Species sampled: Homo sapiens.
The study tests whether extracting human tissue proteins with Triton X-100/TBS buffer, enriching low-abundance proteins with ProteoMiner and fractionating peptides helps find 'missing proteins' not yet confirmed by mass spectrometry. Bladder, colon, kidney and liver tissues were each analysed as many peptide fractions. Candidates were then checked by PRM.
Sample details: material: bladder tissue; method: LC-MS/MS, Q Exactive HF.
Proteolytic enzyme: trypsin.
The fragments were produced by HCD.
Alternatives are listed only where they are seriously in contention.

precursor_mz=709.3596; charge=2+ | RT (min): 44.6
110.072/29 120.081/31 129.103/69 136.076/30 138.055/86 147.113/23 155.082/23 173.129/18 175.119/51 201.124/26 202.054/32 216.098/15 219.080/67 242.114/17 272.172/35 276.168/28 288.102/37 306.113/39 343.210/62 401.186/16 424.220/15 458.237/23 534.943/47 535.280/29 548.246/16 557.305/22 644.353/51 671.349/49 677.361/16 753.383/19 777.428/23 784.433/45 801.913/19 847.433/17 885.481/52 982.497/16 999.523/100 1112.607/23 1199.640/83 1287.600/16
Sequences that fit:
1. AM(+15.99)SLNTLNVDAPR 0.99
Mods: oxidation on M2; Calculated mass: 1416.7031 Da; Precursor error: +1.1 ppm; Intensity explained: 59%; Bonds covered: 11 of 12; Organism: Homo sapiens; Precursor neutral mass: 1416.705 Da; Order taken from the database: A1-M2
Annotation:
| m/z | ion |
|---|---|
| 155.082 | b2-CH4SO |
| 173.129 | internal SL-CO |
| 175.119 | y1 |
| 201.124 | internal SL |
| 216.098 | internal NT |
| 219.080 | b2 |
| 242.114 | b3-CH4SO |
| 272.172 | y2 |
| 288.102 | b3-H2O |
| 306.113 | b3 |
| 343.210 | y3 |
| 401.186 | b4-H2O |
| 458.237 | y4 |
| 557.305 | y5 |
| 671.349 | y6 |
| 677.361 | precursor-CH4SO++ |
| 784.433 | y7 |
| 885.481 | y8 |
| 982.497 | y9-NH3 |
| 999.523 | y9 |
| 1112.607 | y10 |
| 1199.640 | y11 |